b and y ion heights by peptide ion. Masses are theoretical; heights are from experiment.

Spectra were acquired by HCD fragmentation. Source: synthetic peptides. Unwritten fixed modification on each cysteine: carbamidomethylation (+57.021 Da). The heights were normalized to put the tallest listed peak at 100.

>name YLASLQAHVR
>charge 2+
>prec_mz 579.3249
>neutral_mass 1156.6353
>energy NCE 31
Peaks
175.1190: 6 = y1+
274.1874: 4 = y2+
277.1547: 34 = b2+
305.6746: 2 = y5++
348.1918: 7 = b3+
362.2166: 3 = y6++
405.7327: 9 = y7++
411.2463: 8 = y3+
435.2238: 2 = b4+
441.2512: 20 = y8++
482.2834: 16 = y4+
497.7932: 9 = y9++
610.3420: 25 = y5+
723.4260: 16 = y6+
810.4581: 41 = y7+
881.4952: 100 = y8+
884.4625: 2 = b8+
994.5792: 7 = y9+
END

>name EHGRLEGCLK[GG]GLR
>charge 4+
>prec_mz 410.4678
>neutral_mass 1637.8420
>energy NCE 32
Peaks
175.1190: 21 = y1+
267.1088: 9 = b2+
288.2030: 7 = y2+
297.1613: 1 = b5++
345.2245: 100 = y3+
390.1934: 5 = b7++
439.2469: 4 = y10+++
470.2087: 13 = b8++
503.9404: 3 = y12+++
526.7507: 5 = b9++
587.3624: 7 = y4+
658.3668: 3 = y10++
700.4464: 1 = y5+
722.3580: 1 = b6+
779.3795: 2 = b7+
939.4101: 6 = b8+
1052.4941: 1 = b9+
END

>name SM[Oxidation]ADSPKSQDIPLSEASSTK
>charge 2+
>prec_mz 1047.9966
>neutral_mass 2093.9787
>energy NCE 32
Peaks
147.1128: 6 = y1+
235.0747: 10 = b2+
248.1605: 12 = y2+
306.1118: 4 = b3+
335.1925: 12 = y3+
421.1388: 4 = b4+
422.2245: 22 = y4+
493.2617: 27 = y5+
508.1708: 10 = b5+
622.3043: 10 = y6+
637.2901: 4 = b12++
709.3363: 18 = y7+
745.8885: 4 = y14++
794.4149: 31 = y15++
820.3505: 4 = b8+
822.4203: 4 = y8+
837.9308: 16 = y16++
895.4443: 2 = y17++
919.4731: 100 = y9+
930.9629: 6 = y18++
1032.5571: 22 = y10+
1063.4360: 14 = b10+
1147.5841: 12 = y11+
1176.5201: 33 = b11+
1275.6427: 8 = y12+
1362.6747: 24 = y13+
1386.6570: 4 = b13+
1587.8224: 14 = y15+
1674.8545: 4 = y16+
END

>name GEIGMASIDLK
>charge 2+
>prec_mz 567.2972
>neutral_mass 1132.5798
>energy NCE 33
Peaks
147.1128: 10 = y1+
187.0713: 43 = b2+
260.1969: 21 = y2+
300.1554: 6 = b3+
357.1768: 5 = b4+
375.2238: 16 = y3+
389.2124: 2 = y7++
474.2652: 3 = y9++
488.2173: 2 = b5+
488.3079: 6 = y4+
575.3399: 20 = y5+
646.3770: 39 = y6+
777.4175: 23 = y7+
834.4390: 100 = y8+
947.5230: 19 = y9+
END

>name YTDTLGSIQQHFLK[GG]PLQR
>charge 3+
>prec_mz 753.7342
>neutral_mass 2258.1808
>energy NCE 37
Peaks
175.1190: 36 = y1+
265.1183: 22 = b2+
303.1775: 8 = y2+
380.1452: 10 = b3+
481.1929: 11 = b4+
513.3143: 100 = y4+
576.8354: 18 = y8++
704.8940: 3 = y10++
755.4523: 44 = y5+
761.4361: 4 = y11++
804.9521: 9 = y12++
833.4628: 24 = y13++
868.5363: 54 = y6+
890.0048: 5 = y14++
940.5287: 9 = y15++
998.0422: 9 = y16++
1015.6047: 73 = y7+
1152.6637: 62 = y8+
1280.7222: 29 = y9+
1408.7808: 19 = y10+
1665.9183: 4 = y13+
END